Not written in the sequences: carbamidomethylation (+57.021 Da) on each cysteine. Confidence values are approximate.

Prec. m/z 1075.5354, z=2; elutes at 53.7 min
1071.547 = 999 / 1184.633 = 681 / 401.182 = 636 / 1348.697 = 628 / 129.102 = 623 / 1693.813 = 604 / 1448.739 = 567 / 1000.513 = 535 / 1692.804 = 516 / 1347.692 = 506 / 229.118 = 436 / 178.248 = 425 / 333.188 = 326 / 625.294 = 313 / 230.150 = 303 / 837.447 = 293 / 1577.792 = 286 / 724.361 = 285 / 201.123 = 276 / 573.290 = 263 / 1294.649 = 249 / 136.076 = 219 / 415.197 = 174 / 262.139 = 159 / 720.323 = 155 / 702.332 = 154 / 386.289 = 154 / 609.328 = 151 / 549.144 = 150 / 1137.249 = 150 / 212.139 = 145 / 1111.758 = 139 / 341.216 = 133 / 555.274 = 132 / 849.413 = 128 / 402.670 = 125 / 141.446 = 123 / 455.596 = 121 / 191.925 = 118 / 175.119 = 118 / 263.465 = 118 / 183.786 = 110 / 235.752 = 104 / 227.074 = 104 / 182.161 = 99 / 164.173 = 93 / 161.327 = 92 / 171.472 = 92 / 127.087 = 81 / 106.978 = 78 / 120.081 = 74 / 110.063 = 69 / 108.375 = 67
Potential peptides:
* DLTKDETYIAYIVYEGTR, probability 0.99
Mods: none
Formula: C97H148N22O33
Bonds covered: 13 of 17
Observed mass: 2149.056 Da
Residues the ladder does not order: D1-L2, T3-K4, Y14-E15, G16-T17
Peaks accounted for: y1 = 175.119, y3 = 333.188, y5 = 625.294, y6 = 724.361, y7 = 837.447, y8 = 1000.513, y9 = 1071.547, y10 = 1184.633, y11 = 1347.692, y12 = 1448.739, y13 = 1577.792, y14 = 1692.804, b2 = 229.118, b5 = 573.290, b6 = 702.332, b5-H2O = 555.274, a2 = 201.123, internal-TK-H2O = 212.139, internal-TK = 230.150, imm. Y = 136.076, y11 iso1 = 1348.697, y14 iso1 = 1693.813

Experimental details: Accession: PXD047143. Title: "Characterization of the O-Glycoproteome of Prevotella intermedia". Sample from Prevotella intermedia ATCC 25611 = DSM 20706. Experimental condition: strain: ATCC 25611. Proteins were proteolysed with trypsin. The data come from Orbitrap Fusion Lumos.